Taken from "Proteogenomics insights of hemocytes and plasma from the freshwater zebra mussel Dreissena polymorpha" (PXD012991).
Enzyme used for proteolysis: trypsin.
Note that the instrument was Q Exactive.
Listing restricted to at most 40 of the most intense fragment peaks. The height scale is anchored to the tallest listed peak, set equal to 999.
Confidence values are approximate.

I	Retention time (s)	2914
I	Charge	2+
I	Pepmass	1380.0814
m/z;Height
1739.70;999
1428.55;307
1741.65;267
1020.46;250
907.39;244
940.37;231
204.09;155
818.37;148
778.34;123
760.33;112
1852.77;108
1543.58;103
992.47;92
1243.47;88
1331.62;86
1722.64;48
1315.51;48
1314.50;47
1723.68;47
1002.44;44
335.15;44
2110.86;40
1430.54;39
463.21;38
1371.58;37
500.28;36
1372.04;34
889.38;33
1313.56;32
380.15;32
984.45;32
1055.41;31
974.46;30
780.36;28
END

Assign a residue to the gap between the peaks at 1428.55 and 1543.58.
The match is aspartate (D): gap 115.03, residue mass 115.03.

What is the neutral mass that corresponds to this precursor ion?
From (m/z − 1.00728) × 2 we get 2758.148 Da.

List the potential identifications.
* TTC[Carbamidomethyl]GTKEEIPVDNAGMDC[Carbamidomethyl]SMVQC[Carbamidomethyl]R (confidence 99%)

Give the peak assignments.
335.15 y2 | 463.21 y3 | 500.28 int. KEEI | 760.33 b7-H2O | 778.34 b7 | 780.36 y6 | 889.38 b8-H2O | 907.39 b8 | 940.37 y7 | 992.47 a9 | 1002.44 b9-H2O | 1020.46 b9 | 1055.41 y8 | 1243.47 y10 | 1314.50 y11 | 1315.51 y11 13C | 1331.62 b12 | 1371.58 precursor-NH3^2 | 1428.55 y12 | 1543.58 y13 | 1722.64 y15-NH3 | 1739.70 y15 | 1852.77 y16 | 2110.86 y18

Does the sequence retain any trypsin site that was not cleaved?
1, located after K6.

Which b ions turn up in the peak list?
b7, b8, b9 and b12.

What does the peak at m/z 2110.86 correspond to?
At m/z 2110.86 the ion is y18, which denotes the last 18 residues (EEIPVDNAGMDCSMVQCR), charge 1+.

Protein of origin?
Alpha-2-macroglobulin (DPMN_107739, A0A9D4K7I7), residues 1602 to 1625.